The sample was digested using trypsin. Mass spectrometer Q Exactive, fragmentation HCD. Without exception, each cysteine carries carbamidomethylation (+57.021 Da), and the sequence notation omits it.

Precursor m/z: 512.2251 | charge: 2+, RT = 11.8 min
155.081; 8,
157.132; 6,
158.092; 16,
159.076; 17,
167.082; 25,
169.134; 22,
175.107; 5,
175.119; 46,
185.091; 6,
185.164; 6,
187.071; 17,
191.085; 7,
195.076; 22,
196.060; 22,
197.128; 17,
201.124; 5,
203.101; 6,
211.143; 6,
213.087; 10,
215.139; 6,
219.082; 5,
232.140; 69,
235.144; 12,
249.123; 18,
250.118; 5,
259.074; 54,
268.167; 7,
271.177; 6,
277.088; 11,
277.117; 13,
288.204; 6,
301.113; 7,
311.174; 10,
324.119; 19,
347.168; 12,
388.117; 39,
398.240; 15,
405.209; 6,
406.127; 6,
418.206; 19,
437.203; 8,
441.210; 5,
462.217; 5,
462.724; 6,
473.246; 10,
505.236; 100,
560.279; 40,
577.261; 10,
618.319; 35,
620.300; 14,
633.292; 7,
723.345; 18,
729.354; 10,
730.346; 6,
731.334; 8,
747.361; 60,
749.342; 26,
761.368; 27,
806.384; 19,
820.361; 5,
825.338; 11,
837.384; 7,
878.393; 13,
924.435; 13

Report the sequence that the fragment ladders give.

The precursor ion at m/z 512.2251 carries charge 2+, so its neutral mass is 1022.436 Da.

y ions read from the C-terminal end; the starting point is water plus a proton (19.018):
y1 175.119: +156.101 = R
y2 232.140: +57.021 = G
y3 347.168: +115.028 = D
y4 418.206: +71.038 = A
y5 505.236: +87.030 = S
y6 618.319: +113.083 = L/I
y7 747.361: +129.042 = E
Subtracting the last y ion from MH+: 276.08 = a gap, perhaps E + M(+15.99)

Reading the b ions from the N-terminus, with a proton (1.007) as the start:
b2 277.088: +276.081 = a gap, perhaps E + M(+15.99)
b3 406.127: +129.039 = E

The steps fix <gap 276.081>ELSADGR, where a mass stands for residues that they leave open. L = Leu or Ile.

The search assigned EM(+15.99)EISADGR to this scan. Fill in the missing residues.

- EM(+15.99): calculated 276.078, observed 276.081
Total: 1022.434 Da calculated, 1022.436 Da from the precursor.

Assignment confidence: firm
Identified fragments: 505.24 is y5, 232.14 is y2, 747.36 is y7, 259.07 is b2-H2O, 175.12 is y1, 388.12 is b3-H2O, 618.32 is y6, 418.21 is y4, 159.08 is internal SA, 187.07 is internal AD, 158.09 is y1-NH3, 347.17 is y3, 277.09 is b2, 729.35 is y7-H2O, 213.09 is b2-CH4SO, 406.13 is b3, 201.12 is internal IS